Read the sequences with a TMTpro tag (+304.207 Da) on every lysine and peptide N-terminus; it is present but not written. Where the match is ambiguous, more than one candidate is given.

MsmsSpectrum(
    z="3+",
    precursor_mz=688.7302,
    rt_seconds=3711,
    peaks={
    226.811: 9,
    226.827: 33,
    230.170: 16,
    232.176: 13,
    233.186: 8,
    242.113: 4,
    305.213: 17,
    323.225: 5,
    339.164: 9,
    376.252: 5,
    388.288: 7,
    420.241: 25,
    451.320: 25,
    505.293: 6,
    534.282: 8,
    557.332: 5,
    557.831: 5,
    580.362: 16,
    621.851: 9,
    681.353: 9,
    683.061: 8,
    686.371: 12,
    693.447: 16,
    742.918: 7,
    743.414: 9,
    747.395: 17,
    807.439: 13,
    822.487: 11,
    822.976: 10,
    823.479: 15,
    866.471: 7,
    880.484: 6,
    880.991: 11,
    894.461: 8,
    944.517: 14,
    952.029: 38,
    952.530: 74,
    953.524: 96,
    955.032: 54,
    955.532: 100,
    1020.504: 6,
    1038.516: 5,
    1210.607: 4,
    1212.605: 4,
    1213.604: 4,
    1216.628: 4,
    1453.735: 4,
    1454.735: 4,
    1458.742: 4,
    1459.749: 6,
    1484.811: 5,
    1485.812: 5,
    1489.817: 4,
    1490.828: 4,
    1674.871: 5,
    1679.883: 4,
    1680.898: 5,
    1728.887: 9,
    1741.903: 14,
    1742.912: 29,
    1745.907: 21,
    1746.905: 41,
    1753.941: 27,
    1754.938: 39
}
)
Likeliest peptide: DNFKEELEK (very high, 99%)
PTMs: only the fixed ones
Elemental formula: C74[13C]21H153N15[15N]6O28
Calculated mass: 2063.1721 Da
Cleavages seen: 8 of 8
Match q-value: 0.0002
Neutral mass: 2063.169 Da
Order taken from the database: none
Peaks accounted for:
451.320	y1
580.362	y2
693.447	y3
822.487	y4
822.976	y8^2
420.241	b1
534.282	b2
681.353	b3
557.332	b4^2
621.851	b5^2
686.371	b6^2
1484.811	b7
742.918	b7^2
807.439	b8^2
683.061	precursor-17^3
305.213	intact tag
557.831	b4^2 M+1
743.414	b7^2 M+1
823.479	y8^2 M+1
1485.812	b7 M+1

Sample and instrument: The protease here was trypsin. Measurements were performed with Orbitrap Fusion Lumos as the instrument.